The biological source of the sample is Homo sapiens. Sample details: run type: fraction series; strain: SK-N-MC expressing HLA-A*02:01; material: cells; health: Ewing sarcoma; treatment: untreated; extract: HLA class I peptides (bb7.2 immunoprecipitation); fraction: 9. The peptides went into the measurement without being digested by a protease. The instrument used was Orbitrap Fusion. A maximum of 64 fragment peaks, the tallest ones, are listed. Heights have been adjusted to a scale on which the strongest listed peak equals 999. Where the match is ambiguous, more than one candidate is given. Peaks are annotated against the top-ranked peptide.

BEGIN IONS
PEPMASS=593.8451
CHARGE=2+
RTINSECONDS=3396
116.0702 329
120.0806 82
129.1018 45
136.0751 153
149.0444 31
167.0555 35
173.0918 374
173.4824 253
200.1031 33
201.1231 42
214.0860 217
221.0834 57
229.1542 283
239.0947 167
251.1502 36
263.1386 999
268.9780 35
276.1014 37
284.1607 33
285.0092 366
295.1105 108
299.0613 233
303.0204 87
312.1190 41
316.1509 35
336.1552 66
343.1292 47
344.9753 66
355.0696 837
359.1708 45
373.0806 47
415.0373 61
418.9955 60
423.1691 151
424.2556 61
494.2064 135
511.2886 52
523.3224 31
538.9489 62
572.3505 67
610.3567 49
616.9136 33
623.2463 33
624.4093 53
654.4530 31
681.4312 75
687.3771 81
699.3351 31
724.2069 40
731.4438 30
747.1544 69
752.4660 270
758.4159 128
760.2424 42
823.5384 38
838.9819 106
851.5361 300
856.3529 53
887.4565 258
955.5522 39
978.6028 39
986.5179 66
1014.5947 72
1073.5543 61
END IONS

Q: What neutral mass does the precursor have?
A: First m/z − 1.00728, then × 2: 1185.676 Da.

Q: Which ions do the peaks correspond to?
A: y1 +P at 116.07; y2 +G at 173.09; y3 +Y at 336.16; b6 at 624.41; b7 +G at 681.43; b8 +A at 752.47; b9 +V at 851.54; b10 +Y at 1014.59; a9 at 823.54; internal SPV at 284.16; internal PVVGA at 424.26; internal PVVGAV at 523.32; immonium Y at 136.08

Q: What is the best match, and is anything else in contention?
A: KLSPVVGAVYGP - 99%

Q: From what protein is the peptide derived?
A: RNA binding protein fox-1 homolog 2 (RBFOX2, O43251), residues 214 to 225.

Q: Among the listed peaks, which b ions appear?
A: b6, b7, b8, b9 and b10.

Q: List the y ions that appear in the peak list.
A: y1, y2 and y3.